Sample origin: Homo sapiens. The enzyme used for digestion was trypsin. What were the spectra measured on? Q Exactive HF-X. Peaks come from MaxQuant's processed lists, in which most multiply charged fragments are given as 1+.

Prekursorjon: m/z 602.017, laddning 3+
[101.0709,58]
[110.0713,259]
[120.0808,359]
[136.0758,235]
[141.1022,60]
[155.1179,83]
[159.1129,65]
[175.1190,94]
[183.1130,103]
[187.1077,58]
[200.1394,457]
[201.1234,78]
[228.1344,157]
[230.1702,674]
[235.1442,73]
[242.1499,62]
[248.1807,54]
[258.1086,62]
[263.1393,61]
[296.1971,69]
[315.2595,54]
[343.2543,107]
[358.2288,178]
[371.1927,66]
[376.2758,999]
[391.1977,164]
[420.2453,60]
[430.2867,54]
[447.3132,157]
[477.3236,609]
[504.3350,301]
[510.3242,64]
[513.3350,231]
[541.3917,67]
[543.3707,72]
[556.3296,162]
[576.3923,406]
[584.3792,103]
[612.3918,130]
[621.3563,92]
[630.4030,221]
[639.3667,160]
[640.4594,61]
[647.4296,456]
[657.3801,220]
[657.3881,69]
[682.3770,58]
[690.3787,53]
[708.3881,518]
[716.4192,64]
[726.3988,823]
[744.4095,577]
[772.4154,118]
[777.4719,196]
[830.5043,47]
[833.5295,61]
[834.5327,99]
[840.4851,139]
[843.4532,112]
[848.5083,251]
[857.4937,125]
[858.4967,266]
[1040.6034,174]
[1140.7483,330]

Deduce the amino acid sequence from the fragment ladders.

A precursor at m/z 602.017 with charge 3+ means a neutral mass of 1803.029 Da.

y ions: C-terminus first, starting mass water plus a proton (19.018):
y1 376.2758: +357.2580 = K(+229.16)
y2 513.3350: +137.0592 = H
y4 657.3881: +144.0531 = possibly G + S (order not shown)
y5 772.4154: +115.0273 = D
y6 843.4532: +71.0378 = A
Delta (MH+ - last y): 960.58 = a gap, left open

b series read N-terminus first; origin at a proton (1.007):
b1 343.2543: +342.2470 = L/I with the terminal +229.16
b2 430.2867: +87.0324 = S
b3 543.3707: +113.0840 = L/I
b4 630.4030: +87.0323 = S
b5 777.4719: +147.0689 = F
b6 848.5083: +71.0364 = A

b 848.5083 plus y 843.4532 differs from the neutral mass plus two protons by 113.08 = L/I

What the steps support is [+229.1629]-LSLSFALAD(144.0531 Da)HK[+229.1629]; they leave the rest open. L = Leu or Ile.

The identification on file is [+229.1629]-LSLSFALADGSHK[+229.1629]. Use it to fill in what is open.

- GS: calculated 144.053, observed 144.0531
The whole peptide comes to 1803.030 Da, against 1803.029 measured.

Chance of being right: 99%
Fragment annotation:
376.2758 → y1
513.3350 → y2
657.3881 → y4
772.4154 → y5
843.4532 → y6
343.2543 → b1
430.2867 → b2
543.3707 → b3
630.4030 → b4
777.4719 → b5
848.5083 → b6
612.3918 → b4-H2O
830.5043 → b6-H2O
315.2595 → a1
371.1927 → internal ALAD
110.0713 → imm. H
120.0808 → imm. F
230.1702 → tag ion